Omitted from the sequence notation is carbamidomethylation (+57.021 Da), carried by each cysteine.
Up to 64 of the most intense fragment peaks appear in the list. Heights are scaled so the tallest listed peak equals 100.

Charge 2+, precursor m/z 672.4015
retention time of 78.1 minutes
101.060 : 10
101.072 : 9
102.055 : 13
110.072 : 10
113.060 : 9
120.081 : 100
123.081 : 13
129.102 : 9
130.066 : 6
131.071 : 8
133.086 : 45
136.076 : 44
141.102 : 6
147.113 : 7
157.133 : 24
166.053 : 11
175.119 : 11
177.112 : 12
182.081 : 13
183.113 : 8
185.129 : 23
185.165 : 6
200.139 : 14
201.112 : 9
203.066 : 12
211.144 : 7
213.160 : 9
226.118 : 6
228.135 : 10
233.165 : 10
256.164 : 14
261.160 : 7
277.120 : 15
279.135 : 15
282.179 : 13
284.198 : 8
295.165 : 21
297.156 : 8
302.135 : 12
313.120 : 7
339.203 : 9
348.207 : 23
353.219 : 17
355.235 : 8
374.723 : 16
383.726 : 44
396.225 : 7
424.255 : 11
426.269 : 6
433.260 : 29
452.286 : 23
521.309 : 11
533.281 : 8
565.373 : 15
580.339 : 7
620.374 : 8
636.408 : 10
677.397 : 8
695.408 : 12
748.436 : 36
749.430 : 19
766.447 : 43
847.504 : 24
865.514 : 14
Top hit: QVSVPLAAVLAIY, 0.99
Theoretical neutral mass: 1342.7860 Da | Explained intensity: 36% | Specificity: one end was not made by the enzyme | Residues whose order the peaks leave open: Q1-V2, S3-A7, L10-A11
Fragment matches: a1 = 101.072, immonium Y = 136.076, y1 = 182.081, a2 = 200.139, b2 = 228.135, int. LAA = 256.164, int. PLA = 282.179, int. AVL = 284.198, y2 = 295.165, b3-H2O = 297.156, int. PLAA = 353.219, int. LAAV = 355.235, b4-H2O = 396.225, int. PLAAV = 452.286, int. PLAAVL = 565.373, b7-H2O = 677.397, b7 = 695.408, b8-H2O = 748.436, b8 = 766.447, b9-H2O = 847.504, b9 = 865.514

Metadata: Peptides were produced with trypsin as the protease. Fragmentation was carried out by HCD, with Q Exactive HF as the instrument.